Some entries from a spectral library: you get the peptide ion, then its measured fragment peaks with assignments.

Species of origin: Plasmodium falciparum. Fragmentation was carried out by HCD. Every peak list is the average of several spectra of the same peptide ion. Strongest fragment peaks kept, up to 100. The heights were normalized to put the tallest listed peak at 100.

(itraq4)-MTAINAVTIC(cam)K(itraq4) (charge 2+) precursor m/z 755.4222
451.246:100 [y2]
448.236:78 [b3]
665.379:76 [y4]
291.215:57 [y1]
949.528:42 [y7]
746.401:40 [b6]
561.320:39 [b4]
145.109:39 [tag ion]
564.331:36 [y3]
675.363:35 [b5]
404.209:33
764.447:27 [y5]
110.072:26
835.485:24 [y6]
377.198:20 [b2]
276.150:17 [b1]
430.225:16 [b3-H2O]
533.325:15 [a4]
1062.613:13 [y8]
845.470:12 [b7]
420.240:12 [a3]
136.076:11
248.155:10 [a1]
746.913:10 [p-NH3++]
376.216:10
1365.738:9
1234.696:9 [y10]
259.153:9
928.506:7 [b8-H2O]
359.188:7 [b2-H2O]
228.182:6
647.368:6 [y4-H2O]
434.219:6 [y2-NH3]
960.495:6
175.119:6
129.102:6
368.194:5
299.172:5 [internal AIN]
932.504:5 [y7-NH3]
1133.645:5 [y9]
285.156:5 [internal NAV]
186.087:5 [internal NA]
228.134:4 [internal IN]
453.246:4
404.299:4
817.475:3 [y6-H2O]
433.236:3 [y2-H2O]
471.259:3
158.092:3 [internal NA-CO]
349.203:3 [a2]
1073.583:3
254.150:3
946.520:3 [b8]
201.124:3 [internal VT]
360.237:3
301.199:2
333.172:2
183.113:2 [internal VT-H2O]
447.235:2
733.909:2
446.235:2
183.149:2
163.118:2
657.354:2 [b5-H2O]
362.254:2
718.405:2 [a6]
127.087:2
157.097:2
240.134:1
How sure: 99%

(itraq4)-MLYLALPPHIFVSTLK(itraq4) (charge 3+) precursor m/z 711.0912
736.419:100 [b5]
291.215:81 [y1]
641.886:71 [y10++]
552.297:63 [b3]
838.515:61 [y6]
592.378:61 [y4]
665.381:58 [b4]
849.502:49 [b6]
404.299:34 [y2]
691.448:32 [y5]
590.837:31 [b9++]
388.268:30
428.274:27
524.302:27 [a3]
505.346:25 [y3]
499.311:22
351.723:20
235.119:19 [internal PH]
611.837:18
951.600:17 [y7]
544.833:16 [y8++]
803.427:15
145.108:14 [tag ion]
136.076:13 [imm. Y]
690.342:13
586.847:12
637.386:12 [a4]
635.383:12
904.990:12
200.128:11
207.124:11 [internal PH-CO]
228.123:11
603.664:11
636.376:10
445.256:10 [internal LPPH]
251.150:10 [internal HI]
389.234:10 [b2]
592.321:9 [internal PPHIF]
966.491:9
249.160:8
352.161:8
561.299:8
209.103:7
304.177:7
178.133:7
380.208:7
246.193:7
214.118:7
417.261:6
350.722:6
598.357:6
551.332:6
869.495:6
568.320:6
647.376:6 [b10++]
518.342:6
734.452:6
166.061:6
548.817:6
593.862:6
387.241:6
633.379:6
564.329:6
276.150:6 [b1]
378.247:6
970.511:6
327.191:6
538.224:5
645.405:5
683.432:5
283.140:5
223.155:5 [internal HI-CO]
410.264:5
332.172:5 [internal PPH]
493.293:5
212.103:5
549.347:5
576.839:5
370.258:4
422.254:4
162.102:4
798.463:4
602.996:4
143.118:4
167.081:4
171.113:4
597.659:4
476.259:4
702.377:4
289.210:4
821.506:4 [a6]
663.387:4
254.149:4
808.469:4
746.453:4
574.366:4 [y4-H2O]
601.341:4
585.845:4
426.270:4
641.389:4
How sure: 99%

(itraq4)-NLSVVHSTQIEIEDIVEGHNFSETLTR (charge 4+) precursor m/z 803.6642
110.071:100 [imm. H]
657.406:85 [b5]
558.338:52 [b4]
676.869:50 [b11++]
967.485:49 [y8]
540.328:47 [b4-H2O]
555.806:47 [b9++]
441.254:44 [b7++]
397.736:44 [b6++]
855.447:43 [b14++]
853.442:35 [y7]
136.076:35
546.801:34 [b9-H2O++]
291.215:34
1161.566:31 [y10]
482.771:31 [b8-H2O++]
706.374:29 [y6]
1290.609:28 [y11]
799.412:27 [p-NH3++++]
799.662:24 [p-NH3++++ 13C]
612.348:23 [b10++]
459.269:23 [b3]
243.134:22 [internal IE]
175.119:22 [y1]
358.161:21 [internal IED]
490.299:20 [y4]
432.247:19 [b7-H2O++]
215.139:18 [internal TL]
552.776:18 [y9++]
995.484:17
500.290:15
1104.545:14 [y9]
259.153:13 [b1]
197.129:13 [internal TL-H2O]
372.238:13 [b2]
230.113:13 [internal TQ]
245.077:13 [internal ED]
473.766:13
581.287:13 [y10++]
487.204:12 [internal EIED]
145.108:12 [tag ion]
201.124:12 [internal LS]
794.468:12 [b6]
229.118:12 [internal DI]
541.809:12
1390.680:12
491.778:12 [b8++]
873.919:11 [y15++]
930.461:11 [y16++]
129.102:11
404.299:11
195.088:11 [internal GH]
598.351:10
733.413:10 [b12++]
751.884:10 [y13++]
695.343:10 [y12++]
846.440:10 [b14-H2O++]
809.402:9 [y14++]
530.343:9 [a4]
225.098:9 [internal HS]
645.808:9 [y11++]
600.289:9
619.343:9 [y5]
427.255:9
228.135:9
225.124:9 [internal IE-H2O]
668.362:8 [b11-NH3++]
299.135:8 [internal STQ-H2O]
533.793:8
696.338:8
950.461:8 [y8-NH3]
469.194:8
797.933:7 [b13++]
167.093:7 [internal GH-CO]
354.166:7
491.286:7
667.864:7 [b11-H2O++]
207.088:7 [internal HS-H2O]
317.146:7 [internal STQ]
636.803:7 [y11-H2O++]
171.077:6
563.768:6
242.150:6 [internal QI]
212.103:6 [internal TQ-H2O]
How sure: 99%

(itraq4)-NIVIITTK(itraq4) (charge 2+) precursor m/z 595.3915
471.306:100 [b3]
372.238:98 [b2]
259.153:94 [b1]
291.216:91 [y1]
493.312:90 [y3]
606.397:80 [y4]
719.481:70 [y5]
392.264:58 [y2]
145.108:52 [tag ion]
584.391:41 [b4]
818.551:40 [y6]
1045.678:31
110.072:28
344.243:24 [a2]
327.203:19
443.312:16 [a3]
136.076:15
931.635:15 [y7]
228.135:13
616.382:11
175.119:11
231.157:11 [a1]
213.161:10 [internal IV]
258.194:9
228.183:9
440.289:8
697.475:8 [b5]
348.238:7
200.140:6
230.199:6
1058.648:6
404.301:6
185.165:6 [internal IV-CO]
588.386:5 [y4-H2O]
475.302:5 [y3-H2O]
326.245:5 [internal IVI]
374.253:5 [y2-H2O]
449.286:4
197.129:4 [internal IT-H2O]
290.147:4
556.396:4 [a4]
371.256:4
201.124:4
215.140:4 [internal IT]
426.285:4
227.176:4 [internal II]
301.201:4
199.181:4 [internal II-CO]
431.276:3
701.471:3 [y5-H2O]
562.369:3
162.135:3
348.168:3
457.291:3
156.077:3
185.093:3
454.279:3 [b3-NH3]
289.213:3
246.194:3
143.109:2
260.137:2
675.455:2
158.093:2
183.150:2
169.134:2
143.103:2
183.113:2
341.219:2
243.134:2
How sure: 99%